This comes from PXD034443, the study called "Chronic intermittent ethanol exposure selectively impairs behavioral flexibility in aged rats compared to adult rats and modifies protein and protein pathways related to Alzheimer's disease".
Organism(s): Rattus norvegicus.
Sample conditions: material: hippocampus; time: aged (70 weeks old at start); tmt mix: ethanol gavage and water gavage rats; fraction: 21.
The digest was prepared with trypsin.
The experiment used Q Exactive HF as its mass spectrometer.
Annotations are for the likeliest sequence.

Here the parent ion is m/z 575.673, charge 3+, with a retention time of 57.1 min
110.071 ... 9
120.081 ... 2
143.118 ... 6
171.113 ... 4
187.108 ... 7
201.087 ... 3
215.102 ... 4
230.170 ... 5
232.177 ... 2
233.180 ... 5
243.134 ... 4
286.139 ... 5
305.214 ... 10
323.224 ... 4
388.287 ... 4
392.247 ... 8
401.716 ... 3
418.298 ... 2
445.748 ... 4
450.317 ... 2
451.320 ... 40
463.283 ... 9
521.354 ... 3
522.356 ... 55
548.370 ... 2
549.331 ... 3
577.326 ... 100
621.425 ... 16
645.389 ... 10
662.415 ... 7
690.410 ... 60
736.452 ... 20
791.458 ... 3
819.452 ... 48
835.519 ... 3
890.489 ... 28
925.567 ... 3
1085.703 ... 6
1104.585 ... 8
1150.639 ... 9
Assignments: int(AV-CO) (143.118), int(AV) (171.113), int(VD-CO) (187.108), int(EA) (201.087), int(VD) (215.102), int(IE) (243.134), int(AVD) (286.139), whole tag (305.214), b1 (392.247), y1 (451.320), b2 (463.283), y2 (522.356), a3 (549.331), b3 (577.326), y3 (621.425), a4 (662.415), b4 (690.410), y4 (736.452), a5 (791.458), b5 (819.452), y5 (835.519), b6 (890.489), b8 (1104.585)
Interpretation: (+304.21)-SANIEAVDVAK(+304.21) - firm, 99%
Modifications: a TMTpro tag on the N-terminus and a TMTpro tag on K11
Explained intensity: 85%
Bond coverage: 10 of 10
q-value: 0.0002
Stretches of unproven order: none